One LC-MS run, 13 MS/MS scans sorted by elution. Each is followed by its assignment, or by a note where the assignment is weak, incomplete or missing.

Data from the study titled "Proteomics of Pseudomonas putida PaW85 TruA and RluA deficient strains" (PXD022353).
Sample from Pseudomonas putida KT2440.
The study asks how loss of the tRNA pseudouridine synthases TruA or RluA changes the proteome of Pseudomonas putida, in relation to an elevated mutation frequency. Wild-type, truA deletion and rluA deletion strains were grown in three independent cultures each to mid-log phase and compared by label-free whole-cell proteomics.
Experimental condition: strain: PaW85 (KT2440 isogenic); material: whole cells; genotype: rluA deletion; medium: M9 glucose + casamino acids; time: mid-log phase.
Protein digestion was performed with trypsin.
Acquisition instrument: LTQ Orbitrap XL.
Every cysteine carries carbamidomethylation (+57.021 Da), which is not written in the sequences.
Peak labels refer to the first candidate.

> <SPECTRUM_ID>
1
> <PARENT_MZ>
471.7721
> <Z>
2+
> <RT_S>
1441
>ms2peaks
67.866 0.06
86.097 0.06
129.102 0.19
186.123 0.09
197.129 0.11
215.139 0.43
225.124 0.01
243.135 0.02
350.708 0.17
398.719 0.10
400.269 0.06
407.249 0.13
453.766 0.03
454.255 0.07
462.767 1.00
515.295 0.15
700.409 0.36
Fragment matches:
462.767: precursor-H2O++
215.139: a2
700.409: y6
129.102: y1-H2O
350.708: y6++
515.295: y4
407.249: y7++
398.719: b7++
186.123: int(GK)
400.269: y3
86.097: imm. L/I
243.135: b2
225.124: b2-H2O
Assignment: EIGKDRPK (fairly high)
Modified residues: none
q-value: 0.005
Protein's organism: Pseudomonas putida
Residues whose order the peaks leave open: G3-K4, R6-P7

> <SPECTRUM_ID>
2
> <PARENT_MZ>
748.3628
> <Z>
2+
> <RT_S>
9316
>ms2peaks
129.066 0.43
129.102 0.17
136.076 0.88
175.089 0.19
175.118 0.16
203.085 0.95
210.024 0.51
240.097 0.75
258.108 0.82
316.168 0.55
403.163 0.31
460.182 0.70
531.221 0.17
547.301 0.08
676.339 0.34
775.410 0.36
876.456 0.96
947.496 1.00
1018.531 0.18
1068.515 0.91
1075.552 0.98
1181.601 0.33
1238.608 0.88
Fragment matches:
947.496: y8
1075.552: y10
876.456: y7
1238.608: y11
136.076: imm. Y
258.108: b2
240.097: b2-H2O
460.182: b4-H2O
129.066: int(GA)
775.410: y6
676.339: y5
403.163: b3-H2O
1018.531: y9
531.221: b5-H2O
175.118: y1
547.301: y4
Assignment: EQYGAATVESWVR (high)
Modified residues: none
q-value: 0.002
Protein's organism: Pseudomonas putida
Residues whose order the peaks leave open: E1-Q2, S10-V12

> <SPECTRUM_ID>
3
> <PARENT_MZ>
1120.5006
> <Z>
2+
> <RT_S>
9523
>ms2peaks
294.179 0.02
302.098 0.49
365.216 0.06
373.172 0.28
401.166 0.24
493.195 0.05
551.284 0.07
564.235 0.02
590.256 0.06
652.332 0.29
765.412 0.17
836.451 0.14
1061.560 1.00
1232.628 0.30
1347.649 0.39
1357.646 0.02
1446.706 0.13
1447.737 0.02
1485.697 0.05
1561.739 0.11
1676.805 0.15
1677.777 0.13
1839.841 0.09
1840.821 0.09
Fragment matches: nothing assigned
Assignment: no peptide assigned

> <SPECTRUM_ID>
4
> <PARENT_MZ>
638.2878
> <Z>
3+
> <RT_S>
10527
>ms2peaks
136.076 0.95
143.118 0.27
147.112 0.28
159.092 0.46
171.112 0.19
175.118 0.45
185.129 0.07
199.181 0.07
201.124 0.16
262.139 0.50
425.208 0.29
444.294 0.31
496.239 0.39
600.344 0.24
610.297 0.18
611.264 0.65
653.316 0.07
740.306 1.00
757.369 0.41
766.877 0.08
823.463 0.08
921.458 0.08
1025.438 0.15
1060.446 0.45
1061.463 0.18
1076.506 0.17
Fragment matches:
740.306: y6
136.076: imm. Y
611.264: y5
262.139: y2
1060.446: b9
757.369: b6
496.239: y4
147.112: y1
143.118: int(GL-CO)
171.112: int(GL)
610.297: b5
1025.438: y9
199.181: a2
Assignment: IIDHMFMDGLEDAYDK (high)
Modified residues: none
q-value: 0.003
Protein's organism: Pseudomonas putida
Residues whose order the peaks leave open: I1-M5, D8-G9, A13-Y14

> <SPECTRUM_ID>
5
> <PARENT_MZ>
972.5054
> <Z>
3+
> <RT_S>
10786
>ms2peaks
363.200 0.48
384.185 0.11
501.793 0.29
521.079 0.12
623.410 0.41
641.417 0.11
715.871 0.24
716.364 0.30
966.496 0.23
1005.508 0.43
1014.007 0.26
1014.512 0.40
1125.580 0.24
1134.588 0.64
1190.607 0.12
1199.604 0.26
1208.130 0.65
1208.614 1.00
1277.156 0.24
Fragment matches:
1208.130: y22++
1134.588: y21++
363.200: y3
1005.508: y18-NH3++
1014.512: y18++ isotope
716.364: y12++
501.793: y8++
1199.604: y22-NH3++
1014.007: y18++
1125.580: y21-H2O++
1277.156: b25++
966.496: precursor-H2O+++
384.185: b5-H2O
Assignment: VSAGSVFGALPLNVGDQADDRRLVDSTR (low)

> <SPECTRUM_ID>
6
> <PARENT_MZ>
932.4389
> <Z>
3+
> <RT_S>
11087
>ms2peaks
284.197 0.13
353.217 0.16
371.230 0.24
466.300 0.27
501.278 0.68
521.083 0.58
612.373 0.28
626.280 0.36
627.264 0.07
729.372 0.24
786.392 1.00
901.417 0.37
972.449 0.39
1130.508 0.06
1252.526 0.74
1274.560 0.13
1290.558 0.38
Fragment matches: nothing assigned
Assignment: unassigned
Some peaks fit a peptide that may have been co-isolated: NM[+15.9949]ITGAAQMDGAILVCSAADGPMPQTR (3+), giving y4 501.278, y6 729.372, y7 786.392, y8 901.417, y12 1290.558

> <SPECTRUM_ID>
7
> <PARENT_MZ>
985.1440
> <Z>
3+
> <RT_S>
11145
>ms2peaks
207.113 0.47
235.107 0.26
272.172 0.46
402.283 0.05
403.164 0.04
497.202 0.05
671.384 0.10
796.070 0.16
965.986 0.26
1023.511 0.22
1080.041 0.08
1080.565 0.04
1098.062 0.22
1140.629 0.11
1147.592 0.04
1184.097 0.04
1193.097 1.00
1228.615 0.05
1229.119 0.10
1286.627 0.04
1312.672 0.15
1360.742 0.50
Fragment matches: nothing assigned
Assignment: unknown

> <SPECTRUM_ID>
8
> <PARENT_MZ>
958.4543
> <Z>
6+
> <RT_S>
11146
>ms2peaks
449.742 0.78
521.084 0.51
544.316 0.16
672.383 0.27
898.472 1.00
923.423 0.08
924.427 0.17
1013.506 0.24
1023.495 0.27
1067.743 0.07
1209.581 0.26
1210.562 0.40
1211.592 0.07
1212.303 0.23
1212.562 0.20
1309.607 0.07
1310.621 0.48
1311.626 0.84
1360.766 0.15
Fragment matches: nothing assigned
Assignment: unidentified

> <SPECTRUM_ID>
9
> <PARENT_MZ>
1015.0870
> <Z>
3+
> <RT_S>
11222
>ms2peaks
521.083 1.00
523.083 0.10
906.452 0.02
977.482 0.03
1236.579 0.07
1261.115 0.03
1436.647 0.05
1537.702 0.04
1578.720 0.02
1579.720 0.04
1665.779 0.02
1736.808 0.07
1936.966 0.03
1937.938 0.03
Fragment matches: nothing assigned
Assignment: no reliable match

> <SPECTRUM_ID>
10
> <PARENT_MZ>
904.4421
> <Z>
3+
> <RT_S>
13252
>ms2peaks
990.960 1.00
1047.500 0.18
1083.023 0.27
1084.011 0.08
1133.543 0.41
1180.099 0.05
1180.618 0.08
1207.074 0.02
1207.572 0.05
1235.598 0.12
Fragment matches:
990.960: y16++
1133.543: y19++
1083.023: y18++
1047.500: y17++
1235.598: y21++
1207.572: y20++ isotope
1207.074: y20++
Assignment: AGLGFTALPSMFCEEELERGELVR (fairly high)
Modified residues: only the fixed ones
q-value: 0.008
Protein's organism: Pseudomonas putida
Residues whose order the peaks leave open: A1-L3, P9-R24

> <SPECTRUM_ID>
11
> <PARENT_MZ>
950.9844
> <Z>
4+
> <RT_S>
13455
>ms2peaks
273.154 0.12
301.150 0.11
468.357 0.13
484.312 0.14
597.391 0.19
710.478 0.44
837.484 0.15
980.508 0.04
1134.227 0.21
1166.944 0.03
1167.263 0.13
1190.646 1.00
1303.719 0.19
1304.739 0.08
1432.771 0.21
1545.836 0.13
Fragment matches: nothing assigned
Assignment: none found
Some peaks fit a peptide that may have been co-isolated: LIKLELPLPTYEMVLK (2+), giving b4 468.357, b6 710.478, y8 980.508, y10 1190.646, y12 1432.771

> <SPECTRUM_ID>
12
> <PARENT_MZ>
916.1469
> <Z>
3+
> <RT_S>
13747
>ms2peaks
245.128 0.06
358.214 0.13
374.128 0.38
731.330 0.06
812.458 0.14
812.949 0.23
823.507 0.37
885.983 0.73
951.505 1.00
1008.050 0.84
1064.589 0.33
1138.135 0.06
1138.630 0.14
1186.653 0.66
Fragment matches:
951.505: y18++
1008.050: y19++
885.983: y17++
1186.653: y22++
374.128: b4
823.507: y7
1064.589: y20++
1138.630: y21++ isotope
812.458: y16++
358.214: int(PFL)
1138.135: y21++
731.330: b7
245.128: int(PF)
Assignment: SGNDPFLLMFTSGTTGPAKPLEVPLR with an M+1 precursor (fairly high)
Modified residues: none
Residues whose order the peaks leave open: S1-D4, T11-K19, P20-R26

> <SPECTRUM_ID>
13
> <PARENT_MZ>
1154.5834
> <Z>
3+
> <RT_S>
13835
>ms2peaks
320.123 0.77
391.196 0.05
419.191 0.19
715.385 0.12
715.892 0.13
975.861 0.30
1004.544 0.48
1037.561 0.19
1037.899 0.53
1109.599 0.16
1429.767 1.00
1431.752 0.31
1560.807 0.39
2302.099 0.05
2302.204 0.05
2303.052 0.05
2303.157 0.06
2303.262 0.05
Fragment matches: nothing assigned
Assignment: no confident match